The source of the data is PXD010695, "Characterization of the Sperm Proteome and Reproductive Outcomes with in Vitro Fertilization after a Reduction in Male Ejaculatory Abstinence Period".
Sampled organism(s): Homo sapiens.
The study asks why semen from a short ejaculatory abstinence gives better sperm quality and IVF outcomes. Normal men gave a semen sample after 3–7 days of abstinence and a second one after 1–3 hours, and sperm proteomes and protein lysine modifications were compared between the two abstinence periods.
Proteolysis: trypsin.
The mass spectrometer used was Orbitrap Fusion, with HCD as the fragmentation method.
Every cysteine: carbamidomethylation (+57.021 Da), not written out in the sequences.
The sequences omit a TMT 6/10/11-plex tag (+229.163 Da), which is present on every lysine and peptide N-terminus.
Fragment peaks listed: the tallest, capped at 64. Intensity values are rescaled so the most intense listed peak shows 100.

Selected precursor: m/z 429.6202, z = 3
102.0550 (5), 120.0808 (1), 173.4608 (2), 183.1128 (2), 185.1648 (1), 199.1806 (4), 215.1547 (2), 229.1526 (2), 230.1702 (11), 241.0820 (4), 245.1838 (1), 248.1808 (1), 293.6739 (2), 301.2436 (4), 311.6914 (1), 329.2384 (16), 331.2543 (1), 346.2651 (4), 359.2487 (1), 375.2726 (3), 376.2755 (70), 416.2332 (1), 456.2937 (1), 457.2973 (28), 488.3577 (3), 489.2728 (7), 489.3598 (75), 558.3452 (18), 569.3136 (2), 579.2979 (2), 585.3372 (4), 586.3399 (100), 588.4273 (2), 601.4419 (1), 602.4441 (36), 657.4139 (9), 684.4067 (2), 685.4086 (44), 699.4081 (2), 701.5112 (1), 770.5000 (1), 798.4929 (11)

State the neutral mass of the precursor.
1285.839 Da, which is the difference m/z − 1.00728 multiplied by 3.

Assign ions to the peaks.
376.2755 -> y1, 489.3598 -> y2, 245.1838 -> y2(2+), 602.4441 -> y3, 701.5112 -> y4, 329.2384 -> b1, 457.2973 -> b2, 586.3399 -> b3, 685.4086 -> b4, 798.4929 -> b5, 359.2487 -> y1-NH3, 569.3136 -> b3-NH3, 301.2436 -> a1, 558.3452 -> a3, 657.4139 -> a4, 770.5000 -> a5, 102.0550 -> imm E, 230.1702 -> intact tag

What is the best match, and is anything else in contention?
VQEVLLK
How sure: very high
Other possibilities: nothing close

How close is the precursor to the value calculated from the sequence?
Calculated m/z 429.6198 implies an error of +1.0 ppm.